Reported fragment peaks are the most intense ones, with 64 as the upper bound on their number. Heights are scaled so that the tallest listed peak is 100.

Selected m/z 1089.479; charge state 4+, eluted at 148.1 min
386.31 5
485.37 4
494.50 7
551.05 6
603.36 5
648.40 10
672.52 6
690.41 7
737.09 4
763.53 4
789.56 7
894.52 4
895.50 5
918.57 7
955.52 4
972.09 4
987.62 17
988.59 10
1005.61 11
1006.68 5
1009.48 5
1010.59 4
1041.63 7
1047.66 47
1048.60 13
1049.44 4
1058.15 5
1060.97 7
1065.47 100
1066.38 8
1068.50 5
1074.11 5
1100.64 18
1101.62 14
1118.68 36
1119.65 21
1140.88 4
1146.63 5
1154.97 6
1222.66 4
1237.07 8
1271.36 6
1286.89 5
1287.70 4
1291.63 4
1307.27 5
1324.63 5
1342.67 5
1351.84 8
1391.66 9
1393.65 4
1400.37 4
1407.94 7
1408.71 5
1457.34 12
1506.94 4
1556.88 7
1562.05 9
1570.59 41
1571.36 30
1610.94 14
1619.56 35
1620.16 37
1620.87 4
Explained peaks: 386.31 y3, 485.37 y4, 648.40 y5, 763.53 y6, 894.52 y7, 1009.48 y8, 1146.63 y9, 955.52 y16++, 1047.66 y27+++, 1619.56 y28++, 603.36 b4, 690.41 b5, 789.56 b6, 918.57 b7, 1005.61 b8, 1118.68 b9, 1556.88 b13, 737.09 y13-H3PO4++, 1610.94 y28-NH3++, 672.52 b5-H2O, 987.62 b8-H2O, 1100.64 b9-H2O, 1506.94 b27-H3PO4++, 1562.05 y27-H2O++ or y27-NH3++, 1570.59 y13 or y27++, 1065.47 precursor-H3PO4++++, 1006.68 b8 iso1, 1119.65 b9 iso1
Match: [+229.1629]-SQSASVESIPEVLEEC[+57.0215]TSPADHSDSAS[+79.9663]VHDMDYVNPR (doubtful) or [+229.1629]-SQSASVESIPEVLEEC[+57.0215]TSPADHSDS[+79.9663]ASVHDMDYVNPR (doubtful) or [+229.1629]-SQSASVESIPEVLEEC[+57.0215]TSPADHS[+79.9663]DSASVHDMDYVNPR (doubtful) or [+229.1629]-SQSASVESIPEVLEEC[+57.0215]TS[+79.9663]PADHSDSASVHDMDYVNPR (doubtful)

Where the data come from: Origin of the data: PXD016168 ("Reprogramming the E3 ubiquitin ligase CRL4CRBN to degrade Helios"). The sample was prepared from Homo sapiens. The peptides come from proteins digested with trypsin. Setup: Orbitrap Fusion Lumos, CID. Fragment masses are of low resolution, good to about 0.5 m/z.